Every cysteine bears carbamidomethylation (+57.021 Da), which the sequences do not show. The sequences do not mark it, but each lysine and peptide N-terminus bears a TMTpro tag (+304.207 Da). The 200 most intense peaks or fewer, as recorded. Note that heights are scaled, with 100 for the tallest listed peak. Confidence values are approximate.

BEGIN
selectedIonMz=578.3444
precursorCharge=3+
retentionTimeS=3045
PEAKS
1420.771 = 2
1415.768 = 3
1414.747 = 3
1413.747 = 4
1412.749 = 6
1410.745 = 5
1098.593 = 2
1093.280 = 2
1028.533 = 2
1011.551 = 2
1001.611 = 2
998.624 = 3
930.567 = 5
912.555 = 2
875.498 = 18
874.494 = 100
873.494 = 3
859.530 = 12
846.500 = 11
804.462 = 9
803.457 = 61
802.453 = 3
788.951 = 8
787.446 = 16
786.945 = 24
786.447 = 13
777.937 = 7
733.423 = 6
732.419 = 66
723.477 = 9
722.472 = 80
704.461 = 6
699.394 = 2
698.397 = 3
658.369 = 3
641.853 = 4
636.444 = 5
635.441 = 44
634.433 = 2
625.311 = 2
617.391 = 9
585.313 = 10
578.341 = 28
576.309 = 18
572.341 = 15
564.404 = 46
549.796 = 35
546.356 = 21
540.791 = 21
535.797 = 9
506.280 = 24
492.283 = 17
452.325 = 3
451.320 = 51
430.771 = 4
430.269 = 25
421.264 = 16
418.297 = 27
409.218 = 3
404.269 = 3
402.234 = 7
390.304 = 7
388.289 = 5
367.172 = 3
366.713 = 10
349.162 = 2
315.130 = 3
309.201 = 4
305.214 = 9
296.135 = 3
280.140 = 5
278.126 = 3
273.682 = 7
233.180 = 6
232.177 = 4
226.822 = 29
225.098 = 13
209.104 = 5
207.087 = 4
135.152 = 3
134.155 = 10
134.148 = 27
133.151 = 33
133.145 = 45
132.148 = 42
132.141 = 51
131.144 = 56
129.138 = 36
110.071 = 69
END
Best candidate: LQADAAHSALK, probability 99%
Elemental formula: C64[13C]14H131N17[15N]4O22
Monoisotopic mass: 1732.0129 Da
Precursor error: -0.9 ppm
Cleavages seen: 10 of 10
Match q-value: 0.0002
Neutral mass: 1732.011 Da
Order not fixed by the main ion series: none
Interpreted peaks:
* 451.320 = y1
* 564.404 = y2
* 635.441 = y3
* 722.472 = y4
* 859.530 = y5
* 430.269 = y5^2+
* 930.567 = y6
* 1001.611 = y7
* 658.369 = y10^2+
* 418.297 = b1
* 546.356 = b2
* 617.391 = b3
* 732.419 = b4
* 803.457 = b5
* 874.494 = b6
* 1011.551 = b7
* 506.280 = b7^2+
* 1098.593 = b8
* 549.796 = b8^2+
* 585.313 = b9^2+
* 641.853 = b10^2+
* 704.461 = y4-18
* 421.264 = y5-18^2+
* 912.555 = y6-18
* 540.791 = b8-18^2+
* 576.309 = b9-18^2+
* 390.304 = a1
* 846.500 = a6
* 572.341 = precursor-18^3+
* 578.341 = precursor^3+
* 207.087 = internal HS-18
* 209.104 = internal AH
* 225.098 = internal HS
* 278.126 = internal AHS-18
* 280.140 = internal AAH
* 296.135 = internal AHS
* 315.130 = internal QAD
* 367.172 = internal AAHS
* 409.218 = internal HSAL
* 110.071 = Imm-H
* 305.214 = tag ion
* 129.138 = reporter
* 131.144 = reporter
* 132.141 = reporter
* 132.148 = reporter
* 133.145 = reporter
* 133.151 = reporter
* 134.148 = reporter
* 134.155 = reporter
* 135.152 = reporter
* 430.771 = y5^2+ isotope
* 452.325 = y1 isotope
* 636.444 = y3 isotope
* 723.477 = y4 isotope
* 733.423 = b4 isotope
* 804.462 = b5 isotope
* 875.498 = b6 isotope

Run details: Proteins were cut into peptides with trypsin. Instrument: Orbitrap Fusion Lumos.